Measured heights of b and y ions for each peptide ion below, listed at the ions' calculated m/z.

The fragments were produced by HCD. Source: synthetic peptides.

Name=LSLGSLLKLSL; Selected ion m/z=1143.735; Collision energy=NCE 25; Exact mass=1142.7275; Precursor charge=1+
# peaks
371.23=4 "b4"
458.26=3 "b5"
460.31=17 "y4"
571.34=15 "b6"
573.40=11 "y5"
684.43=15 "b7"
686.48=3 "y6"
773.51=1 "y7"
812.52=30 "b8"
830.53=6 "y8"
925.61=100 "b9"
943.62=4 "y9"
1012.64=44 "b10"
1030.65=4 "y10"

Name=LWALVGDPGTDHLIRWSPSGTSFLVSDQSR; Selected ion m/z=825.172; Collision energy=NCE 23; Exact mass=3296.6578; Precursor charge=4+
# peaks
175.12=5 "y1"
300.17=100 "b2"
346.17=5 "y6 2+"
371.21=63 "b3"
390.21=9 "y3"
402.71=3 "y7 2+"
476.25=3 "y8 2+"
484.29=22 "b4"
505.24=10 "y4"
583.36=17 "b5"
592.27=38 "y5"
690.84=4 "y13 2+"
691.34=38 "y6"
755.41=13 "b7"
804.42=24 "y7"
848.43=62 "y23 3+"
886.77=7 "y24 3+"
905.45=5 "y16 2+"
905.78=38 "y25 3+"
938.80=44 "y26 3+"
951.49=9 "y8"
959.50=10 "b17 2+"
976.49=20 "y27 3+"
1000.17=59 "y28 3+"
1010.53=6 "b10"
1018.53=8 "y18 2+"
1038.52=8 "y9"
1051.54=6 "b19 2+"
1125.56=7 "b11"
1247.63=6 "b23 2+"
1272.14=9 "y23 2+"
1407.69=9 "y26 2+"

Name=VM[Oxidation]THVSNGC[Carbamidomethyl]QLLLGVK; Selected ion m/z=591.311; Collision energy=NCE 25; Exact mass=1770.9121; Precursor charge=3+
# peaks
147.11=29 "y1"
246.18=5 "y2"
247.11=10 "b2"
292.65=3 "b5 2+"
303.20=49 "y3"
321.73=5 "y6 2+"
336.16=7 "b6 2+"
348.16=2 "b3"
385.76=9 "y7 2+"
393.18=11 "b7 2+"
416.29=47 "y4"
421.69=38 "b8 2+"
465.78=25 "y8 2+"
485.22=14 "b4"
494.29=5 "y9 2+"
501.71=32 "b9 2+"
529.37=90 "y5"
565.74=45 "b10 2+"
584.29=14 "b5"
622.28=33 "b11 2+"
642.45=100 "y6"
644.36=2 "y12 2+"
671.32=11 "b6"
678.82=6 "b12 2+"
735.37=4 "b13 2+"
763.41=17 "y14 2+"
770.51=90 "y7"
785.36=14 "b7"
836.93=21 "y15 2+"
842.38=34 "b8"
930.54=12 "y8"
987.57=11 "y9"
1002.41=18 "b9"
1101.61=4 "y10"
1130.47=9 "b10"
1188.64=3 "y11"
1243.56=3 "b11"

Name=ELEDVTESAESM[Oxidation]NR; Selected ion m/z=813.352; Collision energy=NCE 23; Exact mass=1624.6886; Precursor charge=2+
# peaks
243.13=15 "b2"
289.16=10 "y2"
436.20=13 "y3"
487.20=25 "b4"
523.23=23 "y4"
586.27=33 "b5"
652.27=33 "y5"
692.29=17 "y12 2+"
723.31=34 "y6"
810.34=50 "y7"
939.38=45 "y8"
974.43=13 "b9"
1040.43=100 "y9"
1139.50=13 "y10"
1254.53=24 "y11"
1383.57=13 "y12"

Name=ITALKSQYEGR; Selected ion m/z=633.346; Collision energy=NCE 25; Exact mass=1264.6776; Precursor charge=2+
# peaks
175.12=3 "y1"
215.14=11 "b2"
232.14=18 "y2"
286.18=27 "b3"
399.26=23 "b4"
434.22=12 "y7 2+"
490.76=16 "y8 2+"
524.25=7 "y4"
526.28=61 "y9 2+"
527.36=7 "b5"
576.80=55 "y10 2+"
614.39=3 "b6"
652.30=15 "y5"
739.34=100 "y6"
742.45=3 "b7"
867.43=59 "y7"
980.52=18 "y8"
1034.55=10 "b9"
1051.55=22 "y9"

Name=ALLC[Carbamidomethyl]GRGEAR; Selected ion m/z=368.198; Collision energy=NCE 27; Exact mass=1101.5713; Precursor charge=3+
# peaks
175.12=3 "y1"
185.13=7 "b2"
246.16=12 "y2"
294.66=1 "y5 2+"
298.21=1 "b3"
323.17=4 "y6 2+"
364.70=1 "b7 2+"
403.19=26 "y7 2+"
432.22=2 "y4"
459.73=100 "y8 2+"
516.27=15 "y9 2+"
857.43=1 "b8"

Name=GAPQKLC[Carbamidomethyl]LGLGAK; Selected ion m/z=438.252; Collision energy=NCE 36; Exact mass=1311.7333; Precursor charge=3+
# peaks
129.07=48 "b2"
147.11=70 "y1"
218.15=26 "y2"
226.12=68 "b3"
275.17=74 "y3"
388.26=28 "y4"
445.28=100 "y5"
480.29=15 "y9 2+"
558.36=51 "y6"
718.39=65 "y7"
831.48=79 "y8"
959.57=44 "y9"
1087.63=4 "y10"

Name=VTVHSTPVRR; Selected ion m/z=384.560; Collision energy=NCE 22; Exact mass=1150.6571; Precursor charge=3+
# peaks
175.12=4 "y1"
201.12=17 "b2"
264.17=2 "y4 2+"
314.70=3 "y5 2+"
358.21=24 "y6 2+"
426.74=65 "y7 2+"
437.25=3 "b4"
476.28=100 "y8 2+"
489.28=1 "b9 2+"
524.28=1 "b5"
526.80=90 "y9 2+"
628.39=1 "y5"
715.42=2 "y6"

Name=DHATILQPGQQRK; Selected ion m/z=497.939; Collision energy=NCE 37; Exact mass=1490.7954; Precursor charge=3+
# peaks
147.11=33 "y1"
216.14=9 "y3 2+"
253.09=43 "b2"
303.21=9 "y2"
324.13=19 "b3"
357.21=6 "y6 2+"
425.18=32 "b4"
431.27=14 "y3"
467.24=8 "b9 2+"
538.26=27 "b5"
559.33=8 "y4"
616.35=30 "y5"
651.35=20 "b6"
713.41=100 "y6"

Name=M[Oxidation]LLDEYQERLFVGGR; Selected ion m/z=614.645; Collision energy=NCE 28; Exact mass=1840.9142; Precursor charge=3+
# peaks
175.12=1 "y1"
232.14=1 "y2"
261.13=18 "b2"
289.16=2 "y3"
374.21=12 "b3"
388.23=2 "y4"
402.75=2 "y7 2+"
467.27=2 "y8 2+"
489.24=1 "b4"
531.30=5 "y9 2+"
535.30=2 "y5"
597.78=1 "b9 2+"
612.83=17 "y10 2+"
618.28=1 "b5"
648.38=1 "y6"
654.32=1 "b10 2+"
677.35=23 "y11 2+"
734.86=75 "y12 2+"
791.40=100 "y13 2+"
847.95=14 "y14 2+"

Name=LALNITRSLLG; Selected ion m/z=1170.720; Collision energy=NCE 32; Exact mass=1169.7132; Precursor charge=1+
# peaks
185.13=22 "b2"
298.21=32 "b3"
412.26=100 "b4"
525.34=59 "b5"
545.34=36 "y5"
782.49=96 "b7"
869.52=23 "b8"
982.60=29 "b9"
986.60=26 "y9"
1095.69=69 "b10"

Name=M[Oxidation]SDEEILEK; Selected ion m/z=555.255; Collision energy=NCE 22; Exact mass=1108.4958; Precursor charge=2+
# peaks
147.11=73 "y1"
235.07=100 "b2"
276.16=80 "y2"
350.10=30 "b3"
380.71=1 "y6 2+"
389.24=92 "y3"
438.22=4 "y7 2+"
479.14=19 "b4"
481.74=1 "y8 2+"
502.32=44 "y4"
608.19=19 "b5"
631.37=39 "y5"
721.27=20 "b6"
760.41=34 "y6"
834.35=12 "b7"
875.44=77 "y7"
962.47=44 "y8"